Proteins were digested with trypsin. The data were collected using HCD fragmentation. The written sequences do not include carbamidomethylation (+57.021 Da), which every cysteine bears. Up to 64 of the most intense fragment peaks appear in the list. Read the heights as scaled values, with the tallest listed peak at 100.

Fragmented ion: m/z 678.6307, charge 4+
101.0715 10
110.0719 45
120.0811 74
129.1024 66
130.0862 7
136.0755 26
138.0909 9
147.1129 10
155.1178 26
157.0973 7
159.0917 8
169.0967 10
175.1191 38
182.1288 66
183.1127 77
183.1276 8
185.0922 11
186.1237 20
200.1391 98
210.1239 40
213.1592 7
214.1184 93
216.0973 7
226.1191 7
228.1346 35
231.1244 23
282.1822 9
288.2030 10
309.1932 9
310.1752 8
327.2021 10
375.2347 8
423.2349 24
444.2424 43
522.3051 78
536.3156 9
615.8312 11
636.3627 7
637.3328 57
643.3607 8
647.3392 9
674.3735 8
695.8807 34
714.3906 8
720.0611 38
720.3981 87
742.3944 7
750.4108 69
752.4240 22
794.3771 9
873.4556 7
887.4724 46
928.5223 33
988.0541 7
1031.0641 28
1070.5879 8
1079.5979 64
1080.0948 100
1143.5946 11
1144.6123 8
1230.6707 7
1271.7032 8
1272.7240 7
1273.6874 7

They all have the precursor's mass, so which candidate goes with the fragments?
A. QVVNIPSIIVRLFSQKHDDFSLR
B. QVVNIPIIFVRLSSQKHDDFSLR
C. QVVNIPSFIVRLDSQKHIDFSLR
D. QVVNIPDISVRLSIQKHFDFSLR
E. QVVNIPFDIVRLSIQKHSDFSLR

QVVNIPSFIVRLDSQKHIDFSLR (C).

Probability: 99%
Identified fragments:
101.0715 a1
110.0719 Imm-H
120.0811 Imm-F
157.0973 internal-PS-CO
175.1191 y1
185.0922 internal-PS
186.1237 internal-VN-CO
200.1391 a2
210.1239 b2-H2O
213.1592 internal-IV
214.1184 internal-VN
216.0973 internal-SQ
228.1346 b2
288.2030 y2
309.1932 b3-H2O
310.1752 b3-NH3
327.2021 b3
375.2347 y3
423.2349 b4-H2O
444.2424 y7²⁺
522.3051 y4
536.3156 b5-H2O
615.8312 y10²⁺
637.3328 y5
674.3735 precursor-NH3⁴⁺
720.0611 y18³⁺
720.3981 b7-H2O
750.4108 y6
887.4724 y7
1031.0641 y17²⁺
1070.5879 y18-H2O²⁺
1079.5979 y18²⁺
1080.0948 y18²⁺+i
1230.6707 y10